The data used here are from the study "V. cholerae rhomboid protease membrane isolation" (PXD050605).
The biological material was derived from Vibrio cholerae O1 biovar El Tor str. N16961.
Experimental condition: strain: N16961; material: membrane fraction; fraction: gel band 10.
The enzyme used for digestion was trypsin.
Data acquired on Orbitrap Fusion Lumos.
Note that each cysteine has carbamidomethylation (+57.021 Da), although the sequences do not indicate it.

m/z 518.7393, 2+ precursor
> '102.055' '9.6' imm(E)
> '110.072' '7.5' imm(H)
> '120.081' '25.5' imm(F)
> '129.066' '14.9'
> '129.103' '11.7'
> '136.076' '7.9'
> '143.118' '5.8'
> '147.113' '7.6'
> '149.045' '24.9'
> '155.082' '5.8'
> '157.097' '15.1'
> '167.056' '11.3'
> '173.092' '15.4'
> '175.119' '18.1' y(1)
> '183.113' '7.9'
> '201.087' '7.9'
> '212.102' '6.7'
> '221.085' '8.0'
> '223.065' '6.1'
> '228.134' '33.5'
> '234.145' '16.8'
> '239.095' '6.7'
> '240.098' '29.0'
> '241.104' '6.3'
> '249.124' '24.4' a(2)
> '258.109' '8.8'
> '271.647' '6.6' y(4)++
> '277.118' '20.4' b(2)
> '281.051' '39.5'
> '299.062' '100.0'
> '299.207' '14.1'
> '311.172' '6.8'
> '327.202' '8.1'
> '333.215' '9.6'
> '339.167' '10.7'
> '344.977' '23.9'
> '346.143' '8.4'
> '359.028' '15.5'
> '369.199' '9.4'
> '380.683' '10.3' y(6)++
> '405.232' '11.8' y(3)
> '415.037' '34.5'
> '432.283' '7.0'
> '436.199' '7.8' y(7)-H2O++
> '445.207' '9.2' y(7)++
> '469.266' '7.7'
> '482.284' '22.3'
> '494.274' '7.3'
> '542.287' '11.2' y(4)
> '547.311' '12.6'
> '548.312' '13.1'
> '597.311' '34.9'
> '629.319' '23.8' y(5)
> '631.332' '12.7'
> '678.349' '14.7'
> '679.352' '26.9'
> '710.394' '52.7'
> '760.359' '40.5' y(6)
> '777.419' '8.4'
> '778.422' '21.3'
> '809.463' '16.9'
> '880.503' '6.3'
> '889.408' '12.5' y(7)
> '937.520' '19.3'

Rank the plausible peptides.
FEMSHMVR
Confidence in the match: 99%
Other contenders: none close
Likely interfering peptide: VGAVIDLGHR (2+), giving 157.10 = b(2), 228.13 = b(3), 327.20 = b(4), 369.20 = y(3), 482.28 = y(4), 597.31 = y(5), 710.39 = y(6), 809.46 = y(7), 880.50 = y(8), 937.52 = y(9)